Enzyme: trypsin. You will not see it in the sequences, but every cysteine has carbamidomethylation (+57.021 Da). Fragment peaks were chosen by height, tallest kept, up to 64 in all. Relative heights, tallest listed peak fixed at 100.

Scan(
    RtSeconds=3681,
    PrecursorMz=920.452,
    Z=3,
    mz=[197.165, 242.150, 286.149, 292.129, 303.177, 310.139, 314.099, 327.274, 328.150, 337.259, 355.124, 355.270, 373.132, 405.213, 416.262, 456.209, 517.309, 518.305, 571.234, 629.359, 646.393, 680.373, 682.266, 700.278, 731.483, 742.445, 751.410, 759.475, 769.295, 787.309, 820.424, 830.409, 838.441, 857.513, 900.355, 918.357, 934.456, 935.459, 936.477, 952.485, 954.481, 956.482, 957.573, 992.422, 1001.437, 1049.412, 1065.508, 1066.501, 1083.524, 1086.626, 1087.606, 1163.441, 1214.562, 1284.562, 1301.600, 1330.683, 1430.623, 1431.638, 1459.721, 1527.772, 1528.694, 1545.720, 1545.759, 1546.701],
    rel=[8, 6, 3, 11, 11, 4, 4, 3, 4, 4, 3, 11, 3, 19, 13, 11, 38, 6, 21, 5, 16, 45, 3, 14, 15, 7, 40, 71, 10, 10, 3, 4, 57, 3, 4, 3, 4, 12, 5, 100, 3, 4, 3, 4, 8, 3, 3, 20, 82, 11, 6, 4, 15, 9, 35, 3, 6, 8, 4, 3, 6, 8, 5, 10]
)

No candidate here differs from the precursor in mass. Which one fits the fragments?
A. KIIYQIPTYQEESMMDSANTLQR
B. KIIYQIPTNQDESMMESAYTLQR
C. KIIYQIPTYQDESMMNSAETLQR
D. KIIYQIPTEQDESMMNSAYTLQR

Pick D, KIIYQIPTEQDESMMNSAYTLQR. The counts of b and y ions that match are 7 for A, 10 for B, 7 for C and 15 for D.

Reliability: confident
What each peak is: 303.18 [y2], 416.26 [y3], 517.31 [y4], 680.37 [y5], 751.41 [y6], 838.44 [y7], 952.49 [y8], 1083.52 [y9], 1214.56 [y10], 1301.60 [y11], 355.27 [b3], 646.39 [b5], 759.48 [b6], 957.57 [b8], 1086.63 [b9], 286.15 [y2-17], 820.42 [y7-18], 935.46 [y8-17], 1065.51 [y9-18], 1066.50 [y9-17], 1284.56 [y11-17], 992.42 [y17-17^2], 337.26 [b3-18], 629.36 [b5-17], 742.45 [b6-17], 1527.77 [b13-18], 327.27 [a3], 731.48 [a6], 242.15 [internal QI], 292.13 [internal YQ], 310.14 [internal PTE-18], 328.15 [internal PTE], 355.12 [internal EQD-18], 373.13 [internal EQD], 405.21 [internal IYQ], 456.21 [internal PTEQ], 571.23 [internal PTEQD], 700.28 [internal PTEQDE]